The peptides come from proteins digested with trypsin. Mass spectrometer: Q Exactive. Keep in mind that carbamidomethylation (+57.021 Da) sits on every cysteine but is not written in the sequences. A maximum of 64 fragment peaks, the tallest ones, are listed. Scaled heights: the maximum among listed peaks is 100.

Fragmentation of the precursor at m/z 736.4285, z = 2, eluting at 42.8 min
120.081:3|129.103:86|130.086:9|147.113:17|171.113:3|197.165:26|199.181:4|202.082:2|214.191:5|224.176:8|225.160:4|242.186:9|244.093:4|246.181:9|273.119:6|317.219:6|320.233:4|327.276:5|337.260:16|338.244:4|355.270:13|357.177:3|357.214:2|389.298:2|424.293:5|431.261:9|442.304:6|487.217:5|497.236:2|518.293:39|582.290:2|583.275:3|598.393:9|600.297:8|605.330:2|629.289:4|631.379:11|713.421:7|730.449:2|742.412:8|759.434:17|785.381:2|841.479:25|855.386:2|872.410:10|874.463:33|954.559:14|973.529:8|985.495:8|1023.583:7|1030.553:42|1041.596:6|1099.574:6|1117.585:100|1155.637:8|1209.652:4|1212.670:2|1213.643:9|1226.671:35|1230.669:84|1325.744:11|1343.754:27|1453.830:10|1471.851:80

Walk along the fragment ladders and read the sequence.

Precursor at m/z 736.4285 and 2+, hence neutral mass 1470.842 Da.

Take water plus a proton (19.018) as the start and read the y series from the C-terminus:
y1 147.113: +128.095 = K
y2 246.181: +99.068 = V
y3 317.219: +71.038 = A
y4 431.261: +114.042 = N
y5 518.293: +87.032 = S
y6 631.379: +113.086 = L/I
y7 759.434: +128.055 = Q
y8 874.463: +115.029 = D
y9 973.529: +99.066 = V
y10 1030.553: +57.024 = G
y11 1117.585: +87.032 = S
y12 1230.669: +113.084 = L/I
y13 1343.754: +113.085 = L/I
What remains between the final y ion and the whole peptide (MH+)? 128.10 = K

b fragments, read from the N-terminus, starting with one proton (1.007):
b2 242.186: +241.179 = maybe K + L/I; order not shown
b3 355.270: +113.084 = L/I
b4 442.304: +87.034 = S
b(n) 598.393: +156.089 = maybe R, or G + V; order not shown
b(n) 713.421: +115.028 = D
b(n) 841.479: +128.058 = Q
b(n) 954.559: +113.080 = L/I
b(n) 1041.596: +87.037 = S
b(n) 1155.637: +114.041 = N
b(n) 1226.671: +71.034 = A
b(n) 1325.744: +99.073 = V
What remains between the final b ion and the whole peptide (MH+, less water)? 128.10 = K

The matching sequence is KLLSGVDQISNAVK, which has a calculated mass of 1470.841 Da. Caveat: nothing in these steps tells L from I.

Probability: 0.99
Fragment ions:
129.103 → y1-H2O
130.086 → y1-NH3
147.113 → y1
171.113 → internal AV
202.082 → internal SN
214.191 → a2
224.176 → b2-H2O
225.160 → b2-NH3
242.186 → b2
244.093 → internal DQ
246.181 → y2
273.119 → internal SNA
317.219 → y3
327.276 → a3
337.260 → b3-H2O
338.244 → b3-NH3
355.270 → b3
357.177 → internal DQI
357.214 → b7 2+
424.293 → b4-H2O
431.261 → y4
442.304 → b4
518.293 → y5
598.393 → b6
605.330 → b12-NH3 2+
631.379 → y6
713.421 → b7
742.412 → y7-NH3
759.434 → y7
841.479 → b8
874.463 → y8
954.559 → b9
973.529 → y9
1023.583 → b10-H2O
1030.553 → y10
1041.596 → b10
1099.574 → y11-H2O
1117.585 → y11
1155.637 → b11
1209.652 → b12-NH3
1212.670 → y12-H2O
1213.643 → y12-NH3
1226.671 → b12
1230.669 → y12
1325.744 → b13
1343.754 → y13
1471.851 → precursor